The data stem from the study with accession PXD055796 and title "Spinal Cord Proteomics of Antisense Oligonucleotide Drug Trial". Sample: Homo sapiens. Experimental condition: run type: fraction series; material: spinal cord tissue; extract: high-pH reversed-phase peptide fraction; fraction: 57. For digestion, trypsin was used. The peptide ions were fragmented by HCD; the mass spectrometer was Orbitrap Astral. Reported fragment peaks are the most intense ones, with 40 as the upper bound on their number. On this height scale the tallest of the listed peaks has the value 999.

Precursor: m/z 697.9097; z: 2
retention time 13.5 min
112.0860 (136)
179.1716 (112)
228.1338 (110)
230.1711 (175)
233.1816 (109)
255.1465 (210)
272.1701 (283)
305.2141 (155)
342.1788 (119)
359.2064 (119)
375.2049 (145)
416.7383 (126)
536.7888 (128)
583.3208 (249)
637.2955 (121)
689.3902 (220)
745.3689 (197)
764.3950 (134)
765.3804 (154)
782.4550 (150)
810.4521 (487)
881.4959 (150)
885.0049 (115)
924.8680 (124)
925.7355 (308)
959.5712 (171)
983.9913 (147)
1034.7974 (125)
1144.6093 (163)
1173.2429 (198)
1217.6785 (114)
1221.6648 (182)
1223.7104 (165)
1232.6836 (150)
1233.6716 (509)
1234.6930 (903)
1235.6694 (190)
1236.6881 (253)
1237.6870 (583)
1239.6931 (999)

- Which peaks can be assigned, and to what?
  y(2) +PR = 272.17; y(3) +S = 359.21; y(8) = 959.57; b(2) +[TMTpro]-MF = 583.32; b(4) +LN = 810.45; y(2)-NH3 = 255.15; y(3)-NH3 = 342.18; y(4)-NH3²⁺ = 228.13; a(4) = 782.46; precursor-NH3²⁺ = 689.39; int. FLN = 375.20; imm. R-NH3 = 112.09; whole tag = 305.21

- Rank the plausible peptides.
  [TMTpro]-MFLNLLSPR
Estimated confidence: 0.99

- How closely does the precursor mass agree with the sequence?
  Using the theoretical m/z of 697.9111, one obtains an error of -2.0 ppm.

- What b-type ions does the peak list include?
  b2 and b4.